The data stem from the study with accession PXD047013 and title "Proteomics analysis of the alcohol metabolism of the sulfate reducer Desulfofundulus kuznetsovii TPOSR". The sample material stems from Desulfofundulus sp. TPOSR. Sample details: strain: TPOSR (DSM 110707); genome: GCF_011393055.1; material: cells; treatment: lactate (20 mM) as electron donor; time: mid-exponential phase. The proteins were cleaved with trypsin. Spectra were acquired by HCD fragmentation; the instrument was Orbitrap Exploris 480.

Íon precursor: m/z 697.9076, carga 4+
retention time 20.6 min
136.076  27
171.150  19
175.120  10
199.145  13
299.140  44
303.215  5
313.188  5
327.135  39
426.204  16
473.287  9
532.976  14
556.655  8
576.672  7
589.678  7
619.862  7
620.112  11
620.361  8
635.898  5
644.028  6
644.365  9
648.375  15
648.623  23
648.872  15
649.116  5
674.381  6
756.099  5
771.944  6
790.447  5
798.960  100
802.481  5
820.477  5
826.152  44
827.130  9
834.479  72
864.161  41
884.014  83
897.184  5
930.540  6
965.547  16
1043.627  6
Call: VVNPLGRPLDGKGPIKSDKFRPIER (0.90)
Molecular formula: C125H210N38O34 | Calculated monoisotopic mass: 2787.5872 Da | Mass error: +5.1 ppm | Backbone bonds with an ion: 8 of 24 | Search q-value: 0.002 | Protein match: ATP synthase subunit alpha (atpA, A0A1M6HP06)
Peak labels:
171.15	a2
175.12	y1
199.15	b2
313.19	b3
473.29	y7++
576.67	y15+++
619.86	y22++++
620.11	y22++++ iso1
620.36	y22++++ iso2
648.38	y23++++
648.62	y23++++ iso1
648.87	y23++++ iso2
756.10	y20+++
771.94	y13++
826.15	y22+++
864.16	y23+++
897.18	y24+++